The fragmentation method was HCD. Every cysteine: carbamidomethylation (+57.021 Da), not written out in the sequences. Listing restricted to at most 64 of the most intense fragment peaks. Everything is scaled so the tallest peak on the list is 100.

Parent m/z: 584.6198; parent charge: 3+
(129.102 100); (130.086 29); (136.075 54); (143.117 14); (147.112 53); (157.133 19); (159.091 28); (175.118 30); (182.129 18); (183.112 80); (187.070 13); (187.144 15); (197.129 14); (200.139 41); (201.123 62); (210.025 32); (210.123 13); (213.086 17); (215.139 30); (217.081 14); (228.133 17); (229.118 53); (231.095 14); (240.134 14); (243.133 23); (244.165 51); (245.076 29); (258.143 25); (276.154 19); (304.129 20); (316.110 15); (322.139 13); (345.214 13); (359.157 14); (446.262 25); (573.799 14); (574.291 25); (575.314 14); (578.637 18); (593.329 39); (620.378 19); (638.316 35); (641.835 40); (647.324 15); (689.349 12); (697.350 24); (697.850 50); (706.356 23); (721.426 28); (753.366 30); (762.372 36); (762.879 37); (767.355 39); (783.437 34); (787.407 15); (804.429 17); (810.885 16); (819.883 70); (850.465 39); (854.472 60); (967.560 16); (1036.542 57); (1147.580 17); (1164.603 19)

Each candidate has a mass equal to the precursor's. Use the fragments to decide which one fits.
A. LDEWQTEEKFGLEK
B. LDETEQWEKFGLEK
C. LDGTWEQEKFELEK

B, that is, LDETEQWEKFGLEK.

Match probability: 99%
Interpreted peaks: 147.112 y1, 276.154 y2, 446.262 y4, 593.329 y5, 721.426 y6, 850.465 y7, 1036.542 y8, 1164.603 y9, 647.324 y10(2+), 697.850 y11(2+), 762.372 y12(2+), 819.883 y13(2+), 229.118 b2, 129.102 y1-18, 130.086 y1-17, 258.143 y2-18, 575.314 y5-18, 1147.580 y9-17, 573.799 y9-18(2+), 574.291 y9-17(2+), 638.316 y10-18(2+), 753.366 y12-18(2+), 810.885 y13-18(2+), 201.123 a2, 213.086 int ET-18, 215.139 int LE-28, 217.081 int DE-28, 231.095 int ET, 243.133 int LE, 245.076 int DE, 359.157 int TEQ, 159.091 W immonium, 762.879 y12(2+) iso1